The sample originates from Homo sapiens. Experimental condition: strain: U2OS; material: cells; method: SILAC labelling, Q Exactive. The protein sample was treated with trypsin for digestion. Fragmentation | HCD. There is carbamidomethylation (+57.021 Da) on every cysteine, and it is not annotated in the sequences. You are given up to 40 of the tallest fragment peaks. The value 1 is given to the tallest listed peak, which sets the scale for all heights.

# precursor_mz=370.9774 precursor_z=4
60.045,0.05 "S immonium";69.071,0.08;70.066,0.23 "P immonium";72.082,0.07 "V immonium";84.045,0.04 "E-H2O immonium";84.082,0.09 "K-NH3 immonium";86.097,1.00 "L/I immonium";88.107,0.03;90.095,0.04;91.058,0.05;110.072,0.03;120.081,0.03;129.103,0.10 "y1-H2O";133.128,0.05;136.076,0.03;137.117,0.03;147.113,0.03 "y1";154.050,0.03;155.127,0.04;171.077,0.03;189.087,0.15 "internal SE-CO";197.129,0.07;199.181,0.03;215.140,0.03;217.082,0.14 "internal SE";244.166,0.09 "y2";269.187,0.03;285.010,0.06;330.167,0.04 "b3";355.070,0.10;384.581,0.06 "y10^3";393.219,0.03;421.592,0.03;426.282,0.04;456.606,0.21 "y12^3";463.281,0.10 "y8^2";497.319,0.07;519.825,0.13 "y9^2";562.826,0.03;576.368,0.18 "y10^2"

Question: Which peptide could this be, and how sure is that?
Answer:
- ISELIKRPNVSPK	99%

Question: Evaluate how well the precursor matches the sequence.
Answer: +2.1 ppm, based on a calculated m/z of 370.9766.

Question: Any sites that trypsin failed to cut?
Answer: Number missed: 1, directly after K6.